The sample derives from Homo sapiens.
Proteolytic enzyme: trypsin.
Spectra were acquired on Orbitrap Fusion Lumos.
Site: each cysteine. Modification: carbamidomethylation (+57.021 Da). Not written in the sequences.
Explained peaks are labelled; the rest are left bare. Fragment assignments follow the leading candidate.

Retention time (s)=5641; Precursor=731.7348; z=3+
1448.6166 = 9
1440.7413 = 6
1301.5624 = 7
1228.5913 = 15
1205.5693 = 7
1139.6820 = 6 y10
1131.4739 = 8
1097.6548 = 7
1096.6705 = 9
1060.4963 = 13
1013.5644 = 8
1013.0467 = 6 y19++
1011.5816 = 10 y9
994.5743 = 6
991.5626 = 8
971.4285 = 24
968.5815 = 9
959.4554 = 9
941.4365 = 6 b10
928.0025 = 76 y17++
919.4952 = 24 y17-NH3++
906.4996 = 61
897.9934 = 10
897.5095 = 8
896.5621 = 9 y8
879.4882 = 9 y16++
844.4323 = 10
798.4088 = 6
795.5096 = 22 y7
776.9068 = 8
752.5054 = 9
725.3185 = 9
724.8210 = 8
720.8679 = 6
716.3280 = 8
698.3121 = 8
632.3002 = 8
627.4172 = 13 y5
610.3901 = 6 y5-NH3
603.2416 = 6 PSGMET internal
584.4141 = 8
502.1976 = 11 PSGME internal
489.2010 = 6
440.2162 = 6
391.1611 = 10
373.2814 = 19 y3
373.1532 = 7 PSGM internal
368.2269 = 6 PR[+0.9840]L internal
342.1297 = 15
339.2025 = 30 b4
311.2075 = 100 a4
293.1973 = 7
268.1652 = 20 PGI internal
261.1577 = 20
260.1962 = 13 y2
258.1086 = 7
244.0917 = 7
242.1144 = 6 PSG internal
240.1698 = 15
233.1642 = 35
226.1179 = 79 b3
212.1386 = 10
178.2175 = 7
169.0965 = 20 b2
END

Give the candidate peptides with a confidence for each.
1) APGIPSGMETLKDTPAPR[+0.9840]LLK: 90%

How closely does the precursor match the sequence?
Referenced to the computed m/z of 731.7364, the error is -2.2 ppm.

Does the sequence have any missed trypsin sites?
It contains 1, located after K12.